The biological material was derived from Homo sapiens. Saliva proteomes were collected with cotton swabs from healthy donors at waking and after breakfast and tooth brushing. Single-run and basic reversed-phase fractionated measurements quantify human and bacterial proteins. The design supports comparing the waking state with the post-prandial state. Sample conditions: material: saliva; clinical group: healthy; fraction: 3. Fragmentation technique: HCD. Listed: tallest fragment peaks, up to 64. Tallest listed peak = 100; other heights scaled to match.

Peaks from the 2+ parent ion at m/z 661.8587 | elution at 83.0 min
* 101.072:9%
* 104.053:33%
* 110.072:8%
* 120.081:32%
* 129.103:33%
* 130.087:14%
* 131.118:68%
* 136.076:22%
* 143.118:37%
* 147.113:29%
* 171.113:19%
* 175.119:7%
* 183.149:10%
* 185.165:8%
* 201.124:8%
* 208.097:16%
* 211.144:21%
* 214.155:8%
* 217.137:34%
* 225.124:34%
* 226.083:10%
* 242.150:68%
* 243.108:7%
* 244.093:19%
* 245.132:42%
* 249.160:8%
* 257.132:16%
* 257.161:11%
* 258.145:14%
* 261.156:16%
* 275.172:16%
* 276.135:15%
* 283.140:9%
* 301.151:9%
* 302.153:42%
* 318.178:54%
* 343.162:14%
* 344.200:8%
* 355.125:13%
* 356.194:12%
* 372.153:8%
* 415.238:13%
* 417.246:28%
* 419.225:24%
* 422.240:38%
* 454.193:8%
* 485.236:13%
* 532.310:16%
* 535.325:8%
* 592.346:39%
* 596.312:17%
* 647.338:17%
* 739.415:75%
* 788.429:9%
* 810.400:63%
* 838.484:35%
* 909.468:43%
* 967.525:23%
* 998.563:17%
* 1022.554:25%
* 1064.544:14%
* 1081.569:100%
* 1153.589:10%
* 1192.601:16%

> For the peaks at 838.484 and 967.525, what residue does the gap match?
The two peaks differ by 129.041; this matches glutamate (E), residue mass 129.043.

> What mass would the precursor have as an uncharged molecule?
Neutral mass = 2 × (m/z − 1.00728) = 1321.703 Da.

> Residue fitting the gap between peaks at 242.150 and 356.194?
They sit 114.044 apart, and that matches asparagine (N) (residue mass 114.043).

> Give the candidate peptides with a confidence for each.
LQNEVFGLFQK
Estimated probability: 0.99

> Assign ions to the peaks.
101.072: immonium Q, 120.081: immonium F, 129.103: y1-H2O, 130.087: y1-NH3, 147.113: y1, 214.155: a2, 225.124: b2-NH3, 242.150: b2, 257.161: y2-H2O, 258.145: y2-NH3, 275.172: y2, 343.162: internal NEV, 356.194: b3, 372.153: internal QNE, 422.240: y3, 485.236: b4, 535.325: y4, 592.346: y5, 596.312: y10-H2O++, 739.415: y6, 838.484: y7, 967.525: y8, 1064.544: y9-NH3, 1081.569: y9, 1192.601: y10-NH3

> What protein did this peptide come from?
Desmoplakin (DSP, P15924), residues 742 to 752.

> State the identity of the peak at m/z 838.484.
m/z 838.484, ion y7, the last 7 residues (VFGLFQK), charge 1+.